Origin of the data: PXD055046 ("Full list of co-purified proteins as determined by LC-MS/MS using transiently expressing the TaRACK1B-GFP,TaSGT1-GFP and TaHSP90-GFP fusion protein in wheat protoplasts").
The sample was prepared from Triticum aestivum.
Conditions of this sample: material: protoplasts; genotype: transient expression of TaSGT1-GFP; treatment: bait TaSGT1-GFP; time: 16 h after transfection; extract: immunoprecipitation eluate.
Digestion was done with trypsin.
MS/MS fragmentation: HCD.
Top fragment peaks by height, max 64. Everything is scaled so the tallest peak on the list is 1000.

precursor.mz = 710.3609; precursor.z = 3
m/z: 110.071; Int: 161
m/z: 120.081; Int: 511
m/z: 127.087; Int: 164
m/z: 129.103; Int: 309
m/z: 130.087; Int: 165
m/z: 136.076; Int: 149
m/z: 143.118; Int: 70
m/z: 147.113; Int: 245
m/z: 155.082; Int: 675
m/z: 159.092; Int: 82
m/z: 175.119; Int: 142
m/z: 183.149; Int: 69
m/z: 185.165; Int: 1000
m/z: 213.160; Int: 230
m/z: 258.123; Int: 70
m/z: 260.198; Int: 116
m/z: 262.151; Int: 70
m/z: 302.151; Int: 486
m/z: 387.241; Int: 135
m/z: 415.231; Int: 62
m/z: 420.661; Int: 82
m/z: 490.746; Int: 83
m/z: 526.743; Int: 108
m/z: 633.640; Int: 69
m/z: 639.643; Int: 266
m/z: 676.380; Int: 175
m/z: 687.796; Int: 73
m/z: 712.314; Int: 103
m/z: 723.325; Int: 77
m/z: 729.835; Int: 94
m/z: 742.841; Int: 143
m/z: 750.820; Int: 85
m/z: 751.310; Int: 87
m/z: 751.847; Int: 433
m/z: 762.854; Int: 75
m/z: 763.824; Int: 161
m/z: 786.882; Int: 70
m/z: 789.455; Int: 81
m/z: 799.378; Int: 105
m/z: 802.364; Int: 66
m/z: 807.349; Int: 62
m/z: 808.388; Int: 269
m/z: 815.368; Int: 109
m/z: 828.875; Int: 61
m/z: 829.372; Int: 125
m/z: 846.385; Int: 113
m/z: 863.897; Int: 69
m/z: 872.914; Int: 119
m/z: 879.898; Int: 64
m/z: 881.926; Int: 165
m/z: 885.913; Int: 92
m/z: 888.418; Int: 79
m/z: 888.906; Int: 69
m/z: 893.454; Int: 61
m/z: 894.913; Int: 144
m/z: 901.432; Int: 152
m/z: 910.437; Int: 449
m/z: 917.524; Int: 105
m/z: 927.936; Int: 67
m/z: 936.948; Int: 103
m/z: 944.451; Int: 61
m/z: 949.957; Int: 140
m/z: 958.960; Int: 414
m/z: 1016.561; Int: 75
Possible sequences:
  VLPGFLGGSADLASSNMTLLK and a potassium ion in place of a proton (+37.956 Da), position not fixed by the fragments [0.40]
  something unlisted [0.60]
Fragment ions:
| m/z | ion |
|---|---|
| 120.081 | Imm-F |
| 127.087 | int(PG-CO) |
| 129.103 | y1-H2O |
| 130.087 | y1-NH3 |
| 147.113 | y1 |
| 155.082 | int(PG) |
| 185.165 | a2 |
| 213.160 | b2 |
| 260.198 | y2 |
| 302.151 | int(PGF) |
| 415.231 | int(LPGF) |
| 639.643 | y19 3+ |
| 742.841 | y15-H2O 2+ |
| 751.847 | y15 2+ |
| 799.378 | y16-H2O 2+ |
| 808.388 | y16 2+ |
| 872.914 | y17-H2O 2+ |
| 881.926 | y17 2+ |
| 901.432 | y18-H2O 2+ |
| 910.437 | y18 2+ |
| 949.957 | y19-H2O 2+ |
| 958.960 | y19 2+ |